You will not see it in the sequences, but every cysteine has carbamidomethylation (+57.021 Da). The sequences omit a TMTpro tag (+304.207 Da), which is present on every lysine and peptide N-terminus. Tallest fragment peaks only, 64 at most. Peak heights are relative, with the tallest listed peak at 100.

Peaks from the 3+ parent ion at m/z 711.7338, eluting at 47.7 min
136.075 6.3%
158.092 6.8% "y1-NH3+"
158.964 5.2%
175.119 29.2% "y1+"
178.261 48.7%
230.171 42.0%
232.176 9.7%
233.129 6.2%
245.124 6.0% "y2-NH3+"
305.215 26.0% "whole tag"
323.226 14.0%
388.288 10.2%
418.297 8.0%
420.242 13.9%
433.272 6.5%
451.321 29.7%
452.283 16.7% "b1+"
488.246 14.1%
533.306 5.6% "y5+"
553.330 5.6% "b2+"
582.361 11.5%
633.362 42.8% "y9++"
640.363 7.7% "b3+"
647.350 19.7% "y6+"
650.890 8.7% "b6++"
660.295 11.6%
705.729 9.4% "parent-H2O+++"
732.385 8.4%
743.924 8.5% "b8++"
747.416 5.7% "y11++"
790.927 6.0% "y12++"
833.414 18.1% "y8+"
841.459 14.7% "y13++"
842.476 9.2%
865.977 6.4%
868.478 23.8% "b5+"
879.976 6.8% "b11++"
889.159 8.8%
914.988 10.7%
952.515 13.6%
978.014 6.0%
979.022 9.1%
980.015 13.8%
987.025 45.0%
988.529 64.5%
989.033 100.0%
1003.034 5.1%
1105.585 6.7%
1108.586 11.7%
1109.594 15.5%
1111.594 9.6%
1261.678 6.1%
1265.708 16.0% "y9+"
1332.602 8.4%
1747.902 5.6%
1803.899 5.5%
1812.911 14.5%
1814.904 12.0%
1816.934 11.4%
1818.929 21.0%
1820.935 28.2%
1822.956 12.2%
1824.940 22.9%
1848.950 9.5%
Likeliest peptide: FTSLDKGENGTLSR
Match confidence: 99%
Calculated monoisotopic mass: 2132.1723 Da
Protein: Calcineurin B homologous protein 1 (Chp1, P61022)
Residues: 35-48
Measured neutral mass: 2132.180 Da
Order not shown by the fragments: L4-D5, G7-E8, G10-T11, L12-S13

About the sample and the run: Organism(s): Mus musculus. Experimental condition: material: heart. Protease used: trypsin. The peptide ions were fragmented by HCD; the mass spectrometer was Orbitrap Fusion Lumos.